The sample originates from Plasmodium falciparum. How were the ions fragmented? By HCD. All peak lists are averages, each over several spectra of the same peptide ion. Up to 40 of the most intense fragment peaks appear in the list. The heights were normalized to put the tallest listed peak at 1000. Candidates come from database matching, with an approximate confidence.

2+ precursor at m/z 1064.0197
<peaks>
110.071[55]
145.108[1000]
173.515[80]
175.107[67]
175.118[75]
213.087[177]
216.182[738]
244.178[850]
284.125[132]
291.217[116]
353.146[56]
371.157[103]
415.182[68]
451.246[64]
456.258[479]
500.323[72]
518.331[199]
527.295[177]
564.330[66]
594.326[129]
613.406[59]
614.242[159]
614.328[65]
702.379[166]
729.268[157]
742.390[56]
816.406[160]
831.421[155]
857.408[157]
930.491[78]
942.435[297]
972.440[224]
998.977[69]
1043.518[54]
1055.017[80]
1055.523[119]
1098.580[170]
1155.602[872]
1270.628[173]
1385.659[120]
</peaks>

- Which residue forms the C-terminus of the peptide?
  Residue: leucine or isoleucine (L/I).

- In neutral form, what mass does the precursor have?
  A neutral mass of 2126.025 Da follows from (m/z − 1.00728) × 2.

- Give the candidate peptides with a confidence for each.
  (itraq4)-VPDASQDDGPAVERPSTEL, high

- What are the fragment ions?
  702.379 (y6), 831.421 (y7 +E), 930.491 (y8 +V), 1098.580 (y10 +PA), 1155.602 (y11 +G), 1270.628 (y12 +D), 1385.659 (y13 +D), 942.435 (y18++), 244.178 (b1 +(itraq4)-V), 456.258 (b3 +PD), 527.295 (b4 +A), 614.328 (b5 +S), 742.390 (b6 +Q), 857.408 (b7 +D), 972.440 (b8 +D), 216.182 (a1), 1055.017 (precursor-H2O++), 213.087 (int. PD), 284.125 (int. PDA), 371.157 (int. PDAS), 415.182 (int. PSTE), 614.242 (int. PDASQD), 145.108 (whole tag), 1055.523 (precursor-H2O++ iso1)

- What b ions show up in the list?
  b1, b3, b4, b5, b6, b7 and b8.